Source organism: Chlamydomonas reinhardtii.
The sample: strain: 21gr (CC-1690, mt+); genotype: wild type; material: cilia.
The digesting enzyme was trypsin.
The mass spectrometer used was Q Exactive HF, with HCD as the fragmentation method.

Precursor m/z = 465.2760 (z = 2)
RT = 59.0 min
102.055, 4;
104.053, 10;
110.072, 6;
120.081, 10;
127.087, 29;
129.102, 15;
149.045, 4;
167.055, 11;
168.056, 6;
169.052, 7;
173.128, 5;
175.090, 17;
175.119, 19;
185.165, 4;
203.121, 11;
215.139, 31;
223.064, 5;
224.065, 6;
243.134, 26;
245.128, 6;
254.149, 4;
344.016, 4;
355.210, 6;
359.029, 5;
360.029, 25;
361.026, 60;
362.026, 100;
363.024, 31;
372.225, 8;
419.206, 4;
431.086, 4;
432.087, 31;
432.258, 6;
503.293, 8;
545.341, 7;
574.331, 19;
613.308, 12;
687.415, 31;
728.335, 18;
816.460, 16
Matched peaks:
m/z 175.119: y(1) +R
m/z 503.293: y(4) +NLT
m/z 574.331: y(5) +A
m/z 687.415: y(6) +I
m/z 816.460: y(7) +E
m/z 243.134: b(2) +IE
m/z 372.225: y(3)-NH3
m/z 215.139: a(2)
m/z 102.055: E immonium
Likeliest peptide: IEIANLTR (80%); or LELAASVAR (20%)
The evidence is split between these peptides.